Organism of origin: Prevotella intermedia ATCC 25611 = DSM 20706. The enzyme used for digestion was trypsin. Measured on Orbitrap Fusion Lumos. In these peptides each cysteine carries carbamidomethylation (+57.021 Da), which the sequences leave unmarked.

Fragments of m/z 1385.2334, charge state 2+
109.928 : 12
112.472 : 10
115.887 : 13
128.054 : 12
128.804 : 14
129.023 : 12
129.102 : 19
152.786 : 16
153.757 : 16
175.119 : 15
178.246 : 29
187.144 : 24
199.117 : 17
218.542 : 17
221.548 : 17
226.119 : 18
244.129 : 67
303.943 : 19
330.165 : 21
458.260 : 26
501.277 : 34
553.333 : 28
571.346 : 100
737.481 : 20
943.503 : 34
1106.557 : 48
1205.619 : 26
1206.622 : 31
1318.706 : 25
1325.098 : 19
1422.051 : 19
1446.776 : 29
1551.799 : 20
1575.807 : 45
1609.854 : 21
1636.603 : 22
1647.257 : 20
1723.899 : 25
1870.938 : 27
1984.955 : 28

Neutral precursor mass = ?
With 1.00728 as the proton mass, (m/z − 1.00728) × 2 = 2768.452 Da.

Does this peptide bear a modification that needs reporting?
No, none.

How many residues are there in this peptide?
24 residues in total.

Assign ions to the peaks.
y1: 175.119
a2: 187.144
int. QP: 226.119
int. DK: 244.129
b3: 330.165
b4: 458.260
y5: 501.277
b5-H2O: 553.333
b5: 571.346
y9: 943.503
y10: 1106.557
y11: 1205.619
y11 iso1: 1206.622
y12: 1318.706
y13: 1446.776
y14: 1575.807
y17: 1984.955

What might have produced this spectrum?
TIDKIITDFFEQIVYSLNQPTGAR
Reliability: 90%
Other contenders: n/a

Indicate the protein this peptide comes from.
Anaerobic ribonucleoside-triphosphate reductase (nrdD, A0A2D3N9M9), residues 267 to 290; number of other genes with the same peptide: 2.

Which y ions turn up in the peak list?
y1, y5, y9, y10, y11, y12, y13, y14 and y17.